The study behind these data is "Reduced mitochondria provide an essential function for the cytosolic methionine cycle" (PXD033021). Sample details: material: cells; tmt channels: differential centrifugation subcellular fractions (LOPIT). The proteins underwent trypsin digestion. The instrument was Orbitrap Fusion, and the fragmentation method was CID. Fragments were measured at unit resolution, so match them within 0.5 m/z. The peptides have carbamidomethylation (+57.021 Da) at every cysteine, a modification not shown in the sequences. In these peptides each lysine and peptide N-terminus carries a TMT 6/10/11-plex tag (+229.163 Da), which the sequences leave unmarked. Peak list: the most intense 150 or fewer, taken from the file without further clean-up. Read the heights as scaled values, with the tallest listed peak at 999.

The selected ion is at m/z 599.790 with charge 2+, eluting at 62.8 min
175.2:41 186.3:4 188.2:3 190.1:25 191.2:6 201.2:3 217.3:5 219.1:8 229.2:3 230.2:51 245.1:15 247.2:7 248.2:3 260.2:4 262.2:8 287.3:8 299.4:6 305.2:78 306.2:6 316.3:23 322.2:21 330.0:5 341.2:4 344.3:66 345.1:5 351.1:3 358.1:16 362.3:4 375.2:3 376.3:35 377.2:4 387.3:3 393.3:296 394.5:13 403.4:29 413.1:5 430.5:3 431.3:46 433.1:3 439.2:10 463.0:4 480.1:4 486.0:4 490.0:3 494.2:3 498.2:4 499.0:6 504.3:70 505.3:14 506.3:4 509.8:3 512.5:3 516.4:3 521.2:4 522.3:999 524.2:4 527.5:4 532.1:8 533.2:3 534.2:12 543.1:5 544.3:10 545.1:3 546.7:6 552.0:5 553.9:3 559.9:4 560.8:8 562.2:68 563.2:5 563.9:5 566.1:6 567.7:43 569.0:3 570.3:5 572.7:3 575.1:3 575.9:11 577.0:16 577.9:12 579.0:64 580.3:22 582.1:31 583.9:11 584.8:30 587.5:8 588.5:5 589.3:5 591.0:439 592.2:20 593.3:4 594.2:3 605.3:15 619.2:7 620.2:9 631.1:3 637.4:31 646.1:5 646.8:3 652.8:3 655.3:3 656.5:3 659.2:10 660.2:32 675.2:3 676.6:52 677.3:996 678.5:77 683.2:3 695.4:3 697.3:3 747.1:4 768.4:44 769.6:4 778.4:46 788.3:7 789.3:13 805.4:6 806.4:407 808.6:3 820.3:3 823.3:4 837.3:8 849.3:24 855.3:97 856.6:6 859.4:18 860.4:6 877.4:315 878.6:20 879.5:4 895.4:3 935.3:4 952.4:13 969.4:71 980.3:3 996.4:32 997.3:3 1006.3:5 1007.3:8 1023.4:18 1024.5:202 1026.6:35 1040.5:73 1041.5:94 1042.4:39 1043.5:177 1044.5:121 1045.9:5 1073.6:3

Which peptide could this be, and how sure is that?
NSMDEAFR
Confidence: 99%

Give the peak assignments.
175.2 y1, 305.2 y2-NH3, 316.3 a1, 322.2 y2, 344.3 b1, 376.3 y3-NH3, 377.2 y3-NH3 iso1, 393.3 y3, 403.4 a2, 431.3 b2, 504.3 y4-H2O, 505.3 y4-H2O iso1, 522.3 y4, 562.2 b3, 563.2 b3 iso1, 591.0 precursor-H2O^2, 637.4 y5, 677.3 b4, 678.5 b4 iso1, 768.4 y6, 769.6 y6 iso1, 778.4 a5, 806.4 b5, 855.3 y7, 877.4 b6, 878.6 b6 iso1, 1024.5 b7

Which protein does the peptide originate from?
ornithine carbamoyltransferase (PAPYR_676, M4QW99), residues 270 to 277.